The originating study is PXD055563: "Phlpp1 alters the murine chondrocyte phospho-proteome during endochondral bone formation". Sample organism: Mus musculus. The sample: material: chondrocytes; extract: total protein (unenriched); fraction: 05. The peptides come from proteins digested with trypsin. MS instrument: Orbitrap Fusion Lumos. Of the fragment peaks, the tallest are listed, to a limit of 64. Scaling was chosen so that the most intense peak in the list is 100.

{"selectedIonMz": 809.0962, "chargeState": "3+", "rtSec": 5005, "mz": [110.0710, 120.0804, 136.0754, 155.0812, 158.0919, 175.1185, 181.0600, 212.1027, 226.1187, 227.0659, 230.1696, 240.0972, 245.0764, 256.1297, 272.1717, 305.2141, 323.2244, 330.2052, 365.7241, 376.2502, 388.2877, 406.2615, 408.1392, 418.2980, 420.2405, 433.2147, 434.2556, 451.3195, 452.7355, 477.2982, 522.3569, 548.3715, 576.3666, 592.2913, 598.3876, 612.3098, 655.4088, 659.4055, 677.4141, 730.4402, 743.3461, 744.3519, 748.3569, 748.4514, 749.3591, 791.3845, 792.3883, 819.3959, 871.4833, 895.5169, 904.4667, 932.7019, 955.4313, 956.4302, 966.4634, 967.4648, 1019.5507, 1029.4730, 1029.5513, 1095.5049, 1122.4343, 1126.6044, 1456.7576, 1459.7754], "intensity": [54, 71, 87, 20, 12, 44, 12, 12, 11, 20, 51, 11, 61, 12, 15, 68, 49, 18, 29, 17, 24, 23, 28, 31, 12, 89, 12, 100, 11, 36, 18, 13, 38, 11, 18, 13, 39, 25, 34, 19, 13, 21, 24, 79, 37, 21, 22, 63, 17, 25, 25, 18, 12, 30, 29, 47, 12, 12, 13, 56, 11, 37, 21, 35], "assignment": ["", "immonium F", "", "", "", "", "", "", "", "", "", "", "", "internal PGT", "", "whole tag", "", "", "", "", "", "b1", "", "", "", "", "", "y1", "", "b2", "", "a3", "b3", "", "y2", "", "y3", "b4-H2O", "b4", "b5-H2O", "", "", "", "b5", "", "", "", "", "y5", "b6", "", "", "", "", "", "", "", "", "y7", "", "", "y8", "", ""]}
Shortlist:
1. [TMTpro]-TAVTAFSSTEPGTSEGFK[TMTpro] (99%)
Modifications: a TMTpro tag on the N-terminus and a TMTpro tag on K18
Formula: C95[13C]14H171N21[15N]4O36
Mass error: -0.1 ppm
Order taken from the database: S7-E10, G12-T13, S14-E15